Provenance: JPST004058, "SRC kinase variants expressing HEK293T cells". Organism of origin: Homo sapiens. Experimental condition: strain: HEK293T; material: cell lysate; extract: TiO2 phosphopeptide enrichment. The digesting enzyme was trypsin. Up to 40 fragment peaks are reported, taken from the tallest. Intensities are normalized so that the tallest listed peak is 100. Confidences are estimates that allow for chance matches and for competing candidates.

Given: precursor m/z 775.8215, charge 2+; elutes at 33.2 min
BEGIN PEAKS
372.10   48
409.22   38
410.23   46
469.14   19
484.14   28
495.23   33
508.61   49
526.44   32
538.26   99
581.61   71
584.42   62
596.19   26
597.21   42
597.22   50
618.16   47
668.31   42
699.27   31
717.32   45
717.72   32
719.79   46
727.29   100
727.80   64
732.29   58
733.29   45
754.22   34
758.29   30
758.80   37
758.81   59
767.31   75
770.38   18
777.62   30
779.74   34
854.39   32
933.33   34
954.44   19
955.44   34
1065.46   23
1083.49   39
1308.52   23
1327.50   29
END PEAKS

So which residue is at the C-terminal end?
That is arginine (R).

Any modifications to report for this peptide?
Yes, it is modified: phosphorylation on Y3.

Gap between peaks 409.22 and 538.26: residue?
The gap equals 129.04 and corresponds to glutamate (E), which has a residue mass of 129.04.

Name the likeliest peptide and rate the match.
1. PQY[Phospho]QTWEEFSR (prob. 99%)

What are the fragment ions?
y3 = 409.22 | b3 = 469.14 | y4 = 538.26 | b4 = 597.21 | y10^2 = 727.29 | prec-NH3^2 = 767.31 | y7 = 954.44 | y8-NH3 = 1065.46